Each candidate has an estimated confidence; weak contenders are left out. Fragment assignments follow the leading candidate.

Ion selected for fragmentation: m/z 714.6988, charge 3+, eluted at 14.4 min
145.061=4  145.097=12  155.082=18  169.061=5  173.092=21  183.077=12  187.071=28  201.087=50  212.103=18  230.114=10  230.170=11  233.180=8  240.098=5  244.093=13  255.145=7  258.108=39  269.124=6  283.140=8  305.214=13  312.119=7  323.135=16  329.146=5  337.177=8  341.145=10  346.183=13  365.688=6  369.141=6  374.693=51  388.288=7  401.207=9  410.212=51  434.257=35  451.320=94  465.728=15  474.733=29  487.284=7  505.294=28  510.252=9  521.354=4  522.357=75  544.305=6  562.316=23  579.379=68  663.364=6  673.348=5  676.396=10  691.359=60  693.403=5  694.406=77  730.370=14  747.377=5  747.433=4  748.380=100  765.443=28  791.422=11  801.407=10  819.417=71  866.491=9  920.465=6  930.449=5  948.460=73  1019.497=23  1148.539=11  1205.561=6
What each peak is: 145.097 (internal AT-28), 155.082 (internal AT-18), 169.061 (internal GE-18), 173.092 (internal AT), 183.077 (internal AE-18), 187.071 (internal GE), 201.087 (internal AE), 212.103 (internal GAT-18), 230.114 (internal GAT), 240.098 (internal AGE-18), 244.093 (internal GEG), 258.108 (internal AGE), 305.214 (intact tag), 329.146 (internal GAEA), 434.257 (b1), 451.320 (y1), 487.284 (b2-18), 505.294 (b2), 522.357 (y2), 544.305 (b3-18), 562.316 (b3), 579.379 (y3), 663.364 (a4), 673.348 (b4-18), 676.396 (y4-18), 691.359 (b4), 694.406 (y4), 730.370 (b5-18), 747.433 (y5-18), 748.380 (b5), 765.443 (y5), 791.422 (a6), 801.407 (b6-18), 819.417 (b6), 866.491 (y6), 920.465 (a7), 930.449 (b7-18), 948.460 (b7), 1019.497 (b8), 1148.539 (b9), 1205.561 (b10)
Top hit: [TMTpro]-EAGEGAEAEGATADGAK[TMTpro], confident, 99%
Modifications: a TMTpro tag on the N-terminus and a TMTpro tag on K17; Calculated monoisotopic mass: 2141.0734 Da; Precursor mass error: +0.6 ppm; Protein: Myristoylated alanine-rich C-kinase substrate (Marcks, P30009); Protein positions: 170-186; Precursor neutral mass: 2141.075 Da; Residues the ladder does not order: none

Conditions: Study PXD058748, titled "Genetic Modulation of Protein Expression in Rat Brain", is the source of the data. Sample from Rattus norvegicus. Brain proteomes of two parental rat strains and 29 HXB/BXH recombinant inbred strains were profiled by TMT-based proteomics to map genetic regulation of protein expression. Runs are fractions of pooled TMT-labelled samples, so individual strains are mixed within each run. Recorded for this sample: material: whole brain. Cleaved with trypsin. Mass spectrometer Orbitrap Fusion, fragmentation HCD.